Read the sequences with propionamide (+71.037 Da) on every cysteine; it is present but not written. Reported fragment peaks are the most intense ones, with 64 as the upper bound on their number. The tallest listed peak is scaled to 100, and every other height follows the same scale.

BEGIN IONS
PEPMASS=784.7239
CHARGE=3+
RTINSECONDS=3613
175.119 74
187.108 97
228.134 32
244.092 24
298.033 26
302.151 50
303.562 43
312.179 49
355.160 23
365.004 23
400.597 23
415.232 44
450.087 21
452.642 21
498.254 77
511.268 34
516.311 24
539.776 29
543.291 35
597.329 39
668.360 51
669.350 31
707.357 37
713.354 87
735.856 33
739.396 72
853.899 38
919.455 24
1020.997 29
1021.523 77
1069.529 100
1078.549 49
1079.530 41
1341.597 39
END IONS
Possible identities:
1. DVPGFLQQSQSSGPGQAAVWHR, strong, 90%
Mods: none
Chemical formula: C103H154N32O32
Monoisotopic mass: 2351.1407 Da
Precursor error: +3.9 ppm
Cleavages seen: 10 of 21
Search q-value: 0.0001
Observed mass: 2351.150 Da
Order not fixed by the main ion series: D1-V2, G4-S12, P14-Q16
Fragment ions:
y1+: 175.12
y2+: 312.18
y3+: 498.25
y4+: 597.33
y5+: 668.36
y6+: 739.40
y9+: 1021.52
y9++: 511.27
y10+: 1078.55
y10++: 539.78
y19++: 1021.00
y20++: 1069.53
y20+++: 713.35
y16-NH3++: 853.90
a2+: 187.11
internal PGF: 302.15
internal PGFL: 415.23
internal PGFLQ: 543.29

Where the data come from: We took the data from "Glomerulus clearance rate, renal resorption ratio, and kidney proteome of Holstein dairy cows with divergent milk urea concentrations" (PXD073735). The sample was prepared from Bos taurus. Cleavage enzyme: trypsin. MS instrument: Q Exactive HF.